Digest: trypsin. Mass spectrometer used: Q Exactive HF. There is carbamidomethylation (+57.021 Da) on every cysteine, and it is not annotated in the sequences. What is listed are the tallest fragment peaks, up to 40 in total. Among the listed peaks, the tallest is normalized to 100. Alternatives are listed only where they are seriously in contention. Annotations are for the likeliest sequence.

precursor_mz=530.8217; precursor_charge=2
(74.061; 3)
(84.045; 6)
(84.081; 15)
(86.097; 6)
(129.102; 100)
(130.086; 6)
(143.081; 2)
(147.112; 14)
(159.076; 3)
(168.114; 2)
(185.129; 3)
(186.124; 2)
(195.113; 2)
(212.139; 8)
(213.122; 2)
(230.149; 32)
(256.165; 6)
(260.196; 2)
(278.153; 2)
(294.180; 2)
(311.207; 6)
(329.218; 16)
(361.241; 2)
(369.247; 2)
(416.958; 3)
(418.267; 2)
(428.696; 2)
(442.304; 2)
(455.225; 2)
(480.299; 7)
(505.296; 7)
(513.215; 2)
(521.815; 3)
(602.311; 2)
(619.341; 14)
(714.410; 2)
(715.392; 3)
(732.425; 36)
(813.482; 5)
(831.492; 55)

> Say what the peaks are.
{"129.102": "y1-H2O+", "831.492": "y8+", "732.425": "y7+", "230.149": "b2+", "329.218": "b3+", "84.081": "immonium K-NH3", "619.341": "y6+", "147.112": "y1+", "212.139": "b2-H2O+", "505.296": "y5+", "480.299": "y9++", "311.207": "b3-H2O+", "86.097": "immonium L/I", "130.086": "y1-NH3+", "813.482": "y8-H2O+", "521.815": "parent-H2O++", "74.061": "a1+", "159.076": "internal GT", "715.392": "y7-NH3+", "714.410": "y7-H2O+", "442.304": "b4+", "260.196": "y2+", "418.267": "y4+", "213.122": "b2-NH3+", "602.311": "y6-NH3+", "361.241": "y3+"}

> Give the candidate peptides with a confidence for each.
TKVLNSGTLK (confidence 0.99)

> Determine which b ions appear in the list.
b2, b3 and b4.

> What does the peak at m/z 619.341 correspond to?
Assignment for m/z 619.341: y6+, i.e. the last 6 residues (NSGTLK), charge 1+.

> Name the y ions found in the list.
y1, y2, y3, y4, y5, y6, y7, y8 and y9.

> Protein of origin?
Pyruvate kinase (BATR1942_12375, A0ABM5M011), residues 144 to 153.